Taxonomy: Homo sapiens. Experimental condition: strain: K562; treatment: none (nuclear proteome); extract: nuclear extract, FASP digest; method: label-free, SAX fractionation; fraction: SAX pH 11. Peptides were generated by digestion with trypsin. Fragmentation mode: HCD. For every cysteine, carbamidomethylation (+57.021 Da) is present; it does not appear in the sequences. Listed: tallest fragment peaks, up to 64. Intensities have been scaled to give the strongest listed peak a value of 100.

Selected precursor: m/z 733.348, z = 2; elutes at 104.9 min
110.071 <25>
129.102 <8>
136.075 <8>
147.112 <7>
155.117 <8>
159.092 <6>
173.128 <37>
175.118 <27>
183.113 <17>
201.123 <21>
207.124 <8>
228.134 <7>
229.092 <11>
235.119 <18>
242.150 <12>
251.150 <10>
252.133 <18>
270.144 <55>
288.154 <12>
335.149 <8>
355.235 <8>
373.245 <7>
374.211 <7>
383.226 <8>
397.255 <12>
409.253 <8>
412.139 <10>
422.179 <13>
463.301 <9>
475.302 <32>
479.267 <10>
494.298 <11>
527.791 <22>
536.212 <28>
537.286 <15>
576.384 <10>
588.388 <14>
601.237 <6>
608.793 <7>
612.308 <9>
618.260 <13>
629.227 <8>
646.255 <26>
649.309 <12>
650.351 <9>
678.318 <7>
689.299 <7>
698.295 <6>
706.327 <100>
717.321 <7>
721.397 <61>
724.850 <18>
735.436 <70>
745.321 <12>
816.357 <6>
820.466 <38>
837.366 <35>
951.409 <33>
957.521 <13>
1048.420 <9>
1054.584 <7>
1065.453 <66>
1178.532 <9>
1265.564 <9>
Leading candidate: LSSINNMGLNSCR (confidence 99%)
Explained intensity: 43%
Cleavages seen: 10 of 12
Species: Homo sapiens
Precursor neutral mass: 1464.681 Da
Order taken from the database: L1-S2, L9-N10
Marked peaks:
y6: 706.327
y9: 1065.453
b3-H2O: 270.144
a2: 173.128
y7: 837.366
y8: 951.409
y1: 175.118
b2: 201.123
b2-H2O: 183.113
y3: 422.179
y5: 649.309
b3: 288.154
internal NN: 229.092
y11: 1265.564
y9-NH3: 1048.420
y10: 1178.532
b4-H2O: 383.226
y2: 335.149
internal IN: 228.134
y6-NH3: 689.299